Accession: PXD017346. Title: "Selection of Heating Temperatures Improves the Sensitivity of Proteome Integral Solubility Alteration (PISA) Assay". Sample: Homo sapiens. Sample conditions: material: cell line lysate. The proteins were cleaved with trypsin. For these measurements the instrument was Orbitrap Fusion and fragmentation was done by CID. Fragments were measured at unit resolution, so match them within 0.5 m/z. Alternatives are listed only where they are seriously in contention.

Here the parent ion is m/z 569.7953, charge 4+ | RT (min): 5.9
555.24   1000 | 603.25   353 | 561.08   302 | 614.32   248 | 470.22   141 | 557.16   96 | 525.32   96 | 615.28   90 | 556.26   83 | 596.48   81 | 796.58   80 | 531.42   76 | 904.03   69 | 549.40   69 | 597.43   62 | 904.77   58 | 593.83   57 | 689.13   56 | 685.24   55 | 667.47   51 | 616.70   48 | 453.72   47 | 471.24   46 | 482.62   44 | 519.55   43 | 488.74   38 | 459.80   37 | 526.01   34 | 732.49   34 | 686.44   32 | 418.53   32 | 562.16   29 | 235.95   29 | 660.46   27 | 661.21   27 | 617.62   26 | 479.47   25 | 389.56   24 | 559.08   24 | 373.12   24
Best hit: (tmt)-GLVHAAGPGQDSGSQAGSPPTR
Match probability: 99%
Also possible: n/a
Modifications: a TMT 6/10/11-plex tag on the N-terminus
Monoisotopic mass: 2275.1508 Da
Mass error: +0.6 ppm
Cleavages seen: 7 of 21
Protein: Mitochondrial potassium channel (CCDC51, Q96ER9)
Protein positions: 271-292
Species: Homo sapiens
Fragment ions:
  373.12 y3
  470.22 y4
  557.16 y5
  614.32 y6
  685.24 y7
  660.46 b12^2
  732.49 b14^2
  796.58 b15^2
  904.03 b18^2
  615.28 y6+i